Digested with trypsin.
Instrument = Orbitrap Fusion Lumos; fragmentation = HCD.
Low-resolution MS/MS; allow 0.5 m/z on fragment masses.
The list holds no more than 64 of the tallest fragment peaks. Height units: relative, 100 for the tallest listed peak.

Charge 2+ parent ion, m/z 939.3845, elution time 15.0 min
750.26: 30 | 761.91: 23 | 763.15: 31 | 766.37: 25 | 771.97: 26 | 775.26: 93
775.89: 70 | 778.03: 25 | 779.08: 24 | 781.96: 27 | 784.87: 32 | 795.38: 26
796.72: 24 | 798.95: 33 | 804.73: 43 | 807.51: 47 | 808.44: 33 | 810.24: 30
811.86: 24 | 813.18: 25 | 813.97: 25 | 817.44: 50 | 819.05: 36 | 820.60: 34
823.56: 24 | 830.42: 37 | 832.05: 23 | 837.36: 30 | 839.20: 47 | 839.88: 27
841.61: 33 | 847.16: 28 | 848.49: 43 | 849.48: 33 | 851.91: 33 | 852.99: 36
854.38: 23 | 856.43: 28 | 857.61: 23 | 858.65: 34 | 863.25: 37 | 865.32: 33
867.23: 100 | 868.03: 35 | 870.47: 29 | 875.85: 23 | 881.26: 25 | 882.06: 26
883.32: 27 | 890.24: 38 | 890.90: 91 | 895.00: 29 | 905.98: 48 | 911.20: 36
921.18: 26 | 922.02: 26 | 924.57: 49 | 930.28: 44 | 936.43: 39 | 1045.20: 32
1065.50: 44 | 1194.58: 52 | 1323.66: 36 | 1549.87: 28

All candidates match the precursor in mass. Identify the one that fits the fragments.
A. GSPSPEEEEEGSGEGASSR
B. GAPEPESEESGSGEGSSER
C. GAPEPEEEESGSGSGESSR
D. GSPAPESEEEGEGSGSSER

The answer is GSPSPEEEEEGSGEGASSR, option A. A count of matched b and y ions gives 12 for A, 5 for B, 6 for C and 5 for D.

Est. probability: 99%
Ion assignments: 750.26 y_8, 807.51 y_9, 936.43 y_10, 1065.50 y_11, 1194.58 y_12, 1323.66 y_13, 819.05 y_16²⁺, 911.20 y_18²⁺, 795.38 b_8-H2O, 930.28 precursor-H2O²⁺